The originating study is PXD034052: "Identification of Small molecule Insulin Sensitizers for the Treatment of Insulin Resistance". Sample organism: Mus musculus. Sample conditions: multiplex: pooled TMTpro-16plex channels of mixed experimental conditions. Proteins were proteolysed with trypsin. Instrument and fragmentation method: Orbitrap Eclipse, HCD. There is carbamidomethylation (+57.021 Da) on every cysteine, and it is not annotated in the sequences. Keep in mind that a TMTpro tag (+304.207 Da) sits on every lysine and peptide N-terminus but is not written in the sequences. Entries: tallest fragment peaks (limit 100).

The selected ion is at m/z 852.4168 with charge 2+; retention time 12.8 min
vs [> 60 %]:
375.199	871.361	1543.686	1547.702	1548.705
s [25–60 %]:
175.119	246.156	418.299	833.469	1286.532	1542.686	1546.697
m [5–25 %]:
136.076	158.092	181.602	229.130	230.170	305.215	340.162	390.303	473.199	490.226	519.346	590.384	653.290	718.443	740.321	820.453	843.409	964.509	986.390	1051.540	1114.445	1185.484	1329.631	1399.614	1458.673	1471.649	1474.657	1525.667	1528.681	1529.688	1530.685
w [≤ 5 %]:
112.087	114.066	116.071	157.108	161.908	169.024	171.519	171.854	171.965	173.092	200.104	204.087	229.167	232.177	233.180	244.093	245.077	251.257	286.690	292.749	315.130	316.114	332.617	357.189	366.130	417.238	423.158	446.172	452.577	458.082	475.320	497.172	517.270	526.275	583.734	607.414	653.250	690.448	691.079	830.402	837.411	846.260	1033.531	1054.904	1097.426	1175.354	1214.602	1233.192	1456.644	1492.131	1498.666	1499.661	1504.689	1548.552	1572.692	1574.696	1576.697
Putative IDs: {"LTAQDMSYDEAR": 0.99}
Elemental formula: C65[13C]7H115N17[15N]2O26S; Calculated mass: 1702.8157 Da; Intensity explained: 51%; Protein match: Spectrin beta chain, non-erythrocytic 1 (Sptbn1, Q62261); Precursor neutral mass: 1702.819 Da; Peptide ends: one end was not made by the enzyme; Stretches of unproven order: none
Fragment annotation: 175.119 [y1+]; 246.156 [y2+]; 375.199 [y3+]; 490.226 [y4+]; 653.290 [y5+]; 740.321 [y6+]; 871.361 [y7+]; 986.390 [y8+]; 1114.445 [y9+]; 1185.484 [y10+]; 1286.532 [y11+]; 418.299 [b1+]; 519.346 [b2+]; 590.384 [b3+]; 718.443 [b4+]; 833.469 [b5+]; 964.509 [b6+]; 1051.540 [b7+]; 1214.602 [b8+]; 1329.631 [b9+]; 1458.673 [b10+]; 157.108 [y1-H2O+]; 158.092 [y1-NH3+]; 229.130 [y2-NH3+]; 357.189 [y3-H2O+]; 473.199 [y4-NH3+]; 1097.426 [y9-NH3+]; 1033.531 [b7-H2O+]; 390.303 [a1+]; 690.448 [a4+]; 843.409 [parent-H2O++]; 173.092 [int(TA)]; 200.104 [int(AQ)]; 244.093 [int(QD)]; 245.077 [int(DE)]; 315.130 [int(AQD)]; 316.114 [int(DEA)]; 366.130 [int(SYD)]; 446.172 [int(AQDM)]; 497.172 [int(DMSY)]; 112.087 [imm(R-NH3)]; 136.076 [imm(Y)]; 305.215 [intact tag]